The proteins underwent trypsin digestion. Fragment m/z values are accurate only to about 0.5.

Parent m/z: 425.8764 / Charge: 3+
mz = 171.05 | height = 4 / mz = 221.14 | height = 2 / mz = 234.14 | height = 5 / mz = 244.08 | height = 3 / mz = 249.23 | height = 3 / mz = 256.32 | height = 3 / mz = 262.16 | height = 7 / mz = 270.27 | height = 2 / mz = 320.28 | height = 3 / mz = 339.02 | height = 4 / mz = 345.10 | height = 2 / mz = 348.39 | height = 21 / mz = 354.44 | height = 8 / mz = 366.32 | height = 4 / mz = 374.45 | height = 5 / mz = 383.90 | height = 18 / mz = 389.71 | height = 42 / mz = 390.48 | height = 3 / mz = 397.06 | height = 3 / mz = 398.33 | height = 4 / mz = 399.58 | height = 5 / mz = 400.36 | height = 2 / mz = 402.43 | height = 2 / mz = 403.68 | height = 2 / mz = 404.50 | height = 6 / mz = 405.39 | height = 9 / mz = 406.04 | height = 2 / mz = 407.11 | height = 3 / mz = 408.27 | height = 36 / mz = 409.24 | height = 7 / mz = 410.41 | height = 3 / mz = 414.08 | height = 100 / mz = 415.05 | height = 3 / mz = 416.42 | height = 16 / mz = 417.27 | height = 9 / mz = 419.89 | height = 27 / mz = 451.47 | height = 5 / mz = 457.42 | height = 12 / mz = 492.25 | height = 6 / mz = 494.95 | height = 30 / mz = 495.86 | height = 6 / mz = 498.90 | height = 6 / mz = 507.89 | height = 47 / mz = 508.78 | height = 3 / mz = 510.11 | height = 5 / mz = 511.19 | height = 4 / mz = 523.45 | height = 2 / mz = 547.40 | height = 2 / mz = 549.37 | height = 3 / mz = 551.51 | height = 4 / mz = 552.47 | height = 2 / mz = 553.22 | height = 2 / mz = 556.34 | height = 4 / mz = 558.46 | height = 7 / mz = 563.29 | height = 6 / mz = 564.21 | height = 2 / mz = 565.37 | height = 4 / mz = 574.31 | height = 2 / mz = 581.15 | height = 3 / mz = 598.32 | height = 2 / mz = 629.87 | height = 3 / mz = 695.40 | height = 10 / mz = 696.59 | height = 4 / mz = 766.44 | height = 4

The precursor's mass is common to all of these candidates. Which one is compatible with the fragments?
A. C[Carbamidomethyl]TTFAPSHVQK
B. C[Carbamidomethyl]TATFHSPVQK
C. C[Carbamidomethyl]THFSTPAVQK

Option A, C[Carbamidomethyl]TTFAPSHVQK.

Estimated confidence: near certain
Marked peaks: 507.89 -> y9++; 419.89 -> precursor-H2O+++; 348.39 -> y6++; 383.90 -> y7++; 457.42 -> y8++; 695.40 -> y6; 262.16 -> b2; 510.11 -> b4; 696.59 -> y6 13C; 766.44 -> y7; 581.15 -> b5; 598.32 -> y5